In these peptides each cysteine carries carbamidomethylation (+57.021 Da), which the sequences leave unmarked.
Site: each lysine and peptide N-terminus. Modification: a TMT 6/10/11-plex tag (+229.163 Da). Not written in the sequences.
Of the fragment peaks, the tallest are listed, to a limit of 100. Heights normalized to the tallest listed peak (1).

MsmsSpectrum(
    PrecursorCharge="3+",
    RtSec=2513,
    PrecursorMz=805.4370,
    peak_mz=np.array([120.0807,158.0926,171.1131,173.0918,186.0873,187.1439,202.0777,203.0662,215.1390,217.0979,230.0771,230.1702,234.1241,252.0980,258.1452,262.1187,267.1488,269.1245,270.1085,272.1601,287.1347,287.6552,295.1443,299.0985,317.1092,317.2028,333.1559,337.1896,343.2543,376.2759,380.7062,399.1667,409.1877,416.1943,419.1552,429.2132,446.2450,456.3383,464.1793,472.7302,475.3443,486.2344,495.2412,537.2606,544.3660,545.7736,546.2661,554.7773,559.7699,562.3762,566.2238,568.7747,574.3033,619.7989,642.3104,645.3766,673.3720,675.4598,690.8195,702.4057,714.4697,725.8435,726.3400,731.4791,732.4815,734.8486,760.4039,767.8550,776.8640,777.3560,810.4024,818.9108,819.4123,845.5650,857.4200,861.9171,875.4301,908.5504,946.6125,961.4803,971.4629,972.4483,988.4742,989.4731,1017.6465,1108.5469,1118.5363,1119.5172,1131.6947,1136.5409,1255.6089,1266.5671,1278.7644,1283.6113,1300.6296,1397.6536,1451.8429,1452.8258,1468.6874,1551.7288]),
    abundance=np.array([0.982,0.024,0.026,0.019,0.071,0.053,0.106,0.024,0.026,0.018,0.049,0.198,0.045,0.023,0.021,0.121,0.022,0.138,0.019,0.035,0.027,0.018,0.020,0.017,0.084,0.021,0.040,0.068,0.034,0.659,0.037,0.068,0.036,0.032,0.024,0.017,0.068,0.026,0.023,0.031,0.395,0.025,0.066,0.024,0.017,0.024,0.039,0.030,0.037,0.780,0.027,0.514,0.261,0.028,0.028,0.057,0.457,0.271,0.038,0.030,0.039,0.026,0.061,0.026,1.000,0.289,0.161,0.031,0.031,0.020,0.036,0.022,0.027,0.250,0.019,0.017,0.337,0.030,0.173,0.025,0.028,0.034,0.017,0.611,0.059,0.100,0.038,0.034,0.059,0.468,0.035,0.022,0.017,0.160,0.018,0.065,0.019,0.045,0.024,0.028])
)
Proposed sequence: SEQVSDNFFNATLGLSVK
Confidence: 99%
Also possible: none
Formula: C102[13C]8H174N24[15N]2O34
Mass error: -0.1 ppm
Explained intensity: 80%
Bonds covered: 17 of 17
Protein match: OmpA family protein (EU348_05925, A0A411DK60)
Location: 243-260
Precursor neutral mass: 2413.289 Da
Residues the ladder does not order: none
Fragment ions:
imm(F): 120.0807
internal-NA-CO: 158.0926
internal-LG: 171.1131
internal-AT: 173.0918
internal-NA: 186.0873
internal-TL-CO: 187.1439
internal-SD: 203.0662
internal-TL: 215.1390
internal-DN: 230.0771
whole tag: 230.1702
internal-NF-CO: 234.1241
internal-GLS: 258.1452
internal-NF: 262.1187
internal-FF-CO: 267.1488
internal-NAT-H2O: 269.1245
internal-TLG: 272.1601
internal-NAT: 287.1347
internal-FF: 295.1443
internal-SDN-H2O: 299.0985
internal-SDN: 317.1092
b1: 317.2028
internal-FNA: 333.1559
y1: 376.2759
internal-NFF: 409.1877
b2: 446.2450
internal-SDNF: 464.1793
y2: 475.3443
y3-H2O: 544.3660
y3: 562.3762
b3: 574.3033
a4: 645.3766
b4: 673.3720
y4: 675.4598
y5-H2O: 714.4697
y5: 732.4815
b5: 760.4039
y6: 845.5650
b6-H2O: 857.4200
b6: 875.4301
y7: 946.6125
a7: 961.4803
b7-H2O: 971.4629
b7-NH3: 972.4483
b7: 989.4731
y8: 1017.6465
a8: 1108.5469
b8-H2O: 1118.5363
b8-NH3: 1119.5172
y9: 1131.6947
b8: 1136.5409
a9: 1255.6089
y10: 1278.7644
b9: 1283.6113
b10: 1397.6536
b11: 1468.6874
b12-H2O: 1551.7288

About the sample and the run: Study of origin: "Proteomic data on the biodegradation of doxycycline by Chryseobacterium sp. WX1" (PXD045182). Material from Chryseobacterium sp. P567 was analysed. Recorded for this sample: strain: WX1; material: cells; time: 24 h; medium: doxycycline degradation medium. Digestion was done with trypsin. MS/MS on Orbitrap Exploris 480, fragmentation by HCD.